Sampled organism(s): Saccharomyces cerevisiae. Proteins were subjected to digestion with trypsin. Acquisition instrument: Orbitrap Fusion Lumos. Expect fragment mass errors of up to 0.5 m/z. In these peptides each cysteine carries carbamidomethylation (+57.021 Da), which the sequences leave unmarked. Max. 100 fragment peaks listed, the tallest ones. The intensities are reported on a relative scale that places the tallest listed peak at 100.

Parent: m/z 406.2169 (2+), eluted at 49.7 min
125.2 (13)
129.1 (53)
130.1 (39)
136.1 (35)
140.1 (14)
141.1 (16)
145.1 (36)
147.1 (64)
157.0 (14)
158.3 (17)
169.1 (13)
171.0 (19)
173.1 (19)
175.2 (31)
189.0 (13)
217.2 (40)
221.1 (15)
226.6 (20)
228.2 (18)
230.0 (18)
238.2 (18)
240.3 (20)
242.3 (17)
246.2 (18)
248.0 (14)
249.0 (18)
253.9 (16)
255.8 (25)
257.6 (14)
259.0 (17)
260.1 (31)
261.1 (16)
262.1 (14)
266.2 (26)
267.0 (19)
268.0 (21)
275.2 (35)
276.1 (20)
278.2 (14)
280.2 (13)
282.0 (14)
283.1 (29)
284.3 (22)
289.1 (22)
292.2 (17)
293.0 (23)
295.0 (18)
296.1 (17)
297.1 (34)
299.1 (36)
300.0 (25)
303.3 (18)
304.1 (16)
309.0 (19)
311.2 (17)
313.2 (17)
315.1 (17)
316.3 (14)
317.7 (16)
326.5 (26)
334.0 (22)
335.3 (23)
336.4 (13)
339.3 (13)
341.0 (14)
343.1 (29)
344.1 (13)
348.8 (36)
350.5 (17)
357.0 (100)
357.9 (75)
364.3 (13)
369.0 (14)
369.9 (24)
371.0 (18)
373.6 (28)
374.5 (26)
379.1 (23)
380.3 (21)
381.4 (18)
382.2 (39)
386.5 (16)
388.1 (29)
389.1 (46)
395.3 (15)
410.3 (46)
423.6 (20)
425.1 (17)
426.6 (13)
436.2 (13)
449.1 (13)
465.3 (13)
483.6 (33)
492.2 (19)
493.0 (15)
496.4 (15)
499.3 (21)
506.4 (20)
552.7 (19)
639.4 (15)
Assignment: ATSEYLK (fairly high)
Mods: none | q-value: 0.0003 | Protein match: Glutamate synthase [NADH] (GLT1, Q12680) | Taxon: Saccharomyces cerevisiae | Neutral mass: 810.419 Da | Order not fixed by the main ion series: A1-T2, S3-E4, Y5-L6
Interpreted peaks: 147.1: y(1) +K, 639.4: y(5), 173.1: b(2) +AT, 389.1: b(4) +SE, 129.1: y(1)-H2O, 145.1: a(2), 260.1: b(3) or y(2), 136.1: Y immonium